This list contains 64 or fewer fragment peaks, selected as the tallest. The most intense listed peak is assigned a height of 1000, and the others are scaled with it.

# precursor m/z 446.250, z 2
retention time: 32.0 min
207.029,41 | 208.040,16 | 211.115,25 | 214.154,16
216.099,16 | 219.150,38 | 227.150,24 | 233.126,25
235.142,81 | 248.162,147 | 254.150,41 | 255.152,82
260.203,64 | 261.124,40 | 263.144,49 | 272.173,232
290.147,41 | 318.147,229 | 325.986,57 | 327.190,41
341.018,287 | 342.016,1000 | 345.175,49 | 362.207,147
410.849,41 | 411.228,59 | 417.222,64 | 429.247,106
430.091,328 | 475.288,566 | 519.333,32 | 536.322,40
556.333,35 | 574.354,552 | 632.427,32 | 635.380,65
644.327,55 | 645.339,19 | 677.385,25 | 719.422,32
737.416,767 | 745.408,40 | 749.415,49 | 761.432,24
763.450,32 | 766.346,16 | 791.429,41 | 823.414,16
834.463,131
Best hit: GPYVLNTK, probability 99%
Chemical formula: C41H66N10O12
Cleavages seen: 6 of 7
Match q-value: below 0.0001
Order taken from the database: T7-K8
Fragment ions: 737.416 = y(6) | 475.288 = y(4) | 574.354 = y(5) | 318.147 = b(3) | 248.162 = y(2) | 362.207 = y(3) | 834.463 = y(7) | 345.175 = y(3)-NH3 | 290.147 = a(3) | 261.124 = int. PY | 719.422 = y(6)-H2O | 233.126 = int. PY-CO | 216.099 = int. NT

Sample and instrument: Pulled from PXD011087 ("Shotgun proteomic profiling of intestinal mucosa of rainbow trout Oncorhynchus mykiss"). This sample is of Oncorhynchus mykiss origin. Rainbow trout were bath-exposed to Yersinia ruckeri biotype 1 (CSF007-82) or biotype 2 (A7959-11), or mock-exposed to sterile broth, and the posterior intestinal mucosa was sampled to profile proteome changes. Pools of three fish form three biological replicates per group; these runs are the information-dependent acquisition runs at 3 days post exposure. The sample: material: posterior intestinal mucosa; treatment: mock exposure (sterile tryptic soya broth); time: 3 days post exposure; extract: FASP tryptic digest. enzyme=trypsin. The experiment used TripleTOF 5600 as its mass spectrometer.